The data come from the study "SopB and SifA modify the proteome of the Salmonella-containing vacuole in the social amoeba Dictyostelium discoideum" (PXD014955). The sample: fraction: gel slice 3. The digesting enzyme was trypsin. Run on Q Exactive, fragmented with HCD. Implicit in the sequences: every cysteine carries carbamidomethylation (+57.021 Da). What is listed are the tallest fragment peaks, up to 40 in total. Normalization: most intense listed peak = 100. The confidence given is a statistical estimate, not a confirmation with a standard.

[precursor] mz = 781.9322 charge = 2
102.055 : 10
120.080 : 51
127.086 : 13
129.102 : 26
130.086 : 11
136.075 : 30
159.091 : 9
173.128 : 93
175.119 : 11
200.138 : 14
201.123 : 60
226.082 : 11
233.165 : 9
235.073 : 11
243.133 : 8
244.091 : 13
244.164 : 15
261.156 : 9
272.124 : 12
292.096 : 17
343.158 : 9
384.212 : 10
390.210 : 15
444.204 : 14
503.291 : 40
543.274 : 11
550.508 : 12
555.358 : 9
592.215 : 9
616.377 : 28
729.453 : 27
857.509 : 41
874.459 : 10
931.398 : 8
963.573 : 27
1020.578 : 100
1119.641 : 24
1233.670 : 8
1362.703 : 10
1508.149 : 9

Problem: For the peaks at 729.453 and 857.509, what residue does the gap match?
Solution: Gap: 128.056 | Match: glutamine (Q) | Residue mass: 128.059

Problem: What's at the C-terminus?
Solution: Arginine (R).

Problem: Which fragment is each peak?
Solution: 175.119 = y1 +R, 390.210 = y3 +TN, 503.291 = y4 +L, 616.377 = y5 +L, 729.453 = y6 +L, 857.509 = y7 +Q, 1020.578 = y8 +Y, 1119.641 = y9 +V, 1233.670 = y10 +N, 1362.703 = y11 +E, 201.123 = b2 +SI, 444.204 = b4 +EN, 543.274 = b5 +V, 173.128 = a2, 226.082 = EN-H2O internal, 243.133 = IE internal, 244.091 = EN internal, 343.158 = ENV internal, 102.055 = immonium E, 136.075 = immonium Y

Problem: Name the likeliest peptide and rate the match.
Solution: SIENVYQLLLTNR
Probability: 99%

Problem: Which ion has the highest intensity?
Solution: m/z 1020.578: y8, the last 8 residues (YQLLLTNR), charge 1+.

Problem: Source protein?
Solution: Kelch repeat-containing protein (DDB_G0279093, Q54XA6, Dictyostelium discoideum), residues 36 to 48; the same sequence is also encoded elsewhere (other genes: 1).